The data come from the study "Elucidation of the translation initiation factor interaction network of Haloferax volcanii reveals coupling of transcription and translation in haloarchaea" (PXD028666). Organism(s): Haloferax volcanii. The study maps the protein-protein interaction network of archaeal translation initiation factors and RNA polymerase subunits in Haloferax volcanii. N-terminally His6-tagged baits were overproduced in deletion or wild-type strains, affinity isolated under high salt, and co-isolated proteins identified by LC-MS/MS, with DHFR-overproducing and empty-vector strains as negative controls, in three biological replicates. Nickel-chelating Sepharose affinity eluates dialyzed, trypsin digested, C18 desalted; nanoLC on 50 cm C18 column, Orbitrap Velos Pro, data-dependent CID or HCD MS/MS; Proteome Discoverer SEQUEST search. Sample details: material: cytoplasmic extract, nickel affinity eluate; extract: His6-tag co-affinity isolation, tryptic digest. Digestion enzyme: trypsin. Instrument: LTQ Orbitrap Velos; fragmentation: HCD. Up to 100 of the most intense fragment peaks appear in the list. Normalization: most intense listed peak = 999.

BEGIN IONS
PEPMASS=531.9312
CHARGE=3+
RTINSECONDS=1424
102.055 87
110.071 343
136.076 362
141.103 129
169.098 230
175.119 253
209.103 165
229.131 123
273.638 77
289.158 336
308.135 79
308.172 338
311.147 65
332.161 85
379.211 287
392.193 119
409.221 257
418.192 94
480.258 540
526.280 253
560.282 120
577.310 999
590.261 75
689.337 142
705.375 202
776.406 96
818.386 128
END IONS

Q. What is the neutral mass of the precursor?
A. Taking the proton mass 1.00728 off the m/z and then multiplying by 3 gives 1592.772 Da.

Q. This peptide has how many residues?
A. Peptide length = 15 residues.

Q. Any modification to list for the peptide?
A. No modification to report.

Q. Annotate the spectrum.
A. {"imm. E": 102.055, "imm. H": 110.071, "imm. Y": 136.076, "int(AP-CO)": 141.103, "int(AP)": 169.098, "y1": 175.119, "int(AH)": 209.103, "y2-NH3": 229.131, "y5++": 289.158, "b3": 308.172, "int(PAY)": 332.161, "b4": 379.211, "y3-NH3": 392.193, "y3": 409.221, "y4": 480.258, "b5": 526.280, "y5-NH3": 560.282, "y5": 577.310, "b6": 689.337, "y7": 705.375, "y8": 776.406, "b7": 818.386}

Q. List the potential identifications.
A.
* VAHAFYEAGAPAYAR: almost certain, 99%

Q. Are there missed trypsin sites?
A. Missed cleavages: none.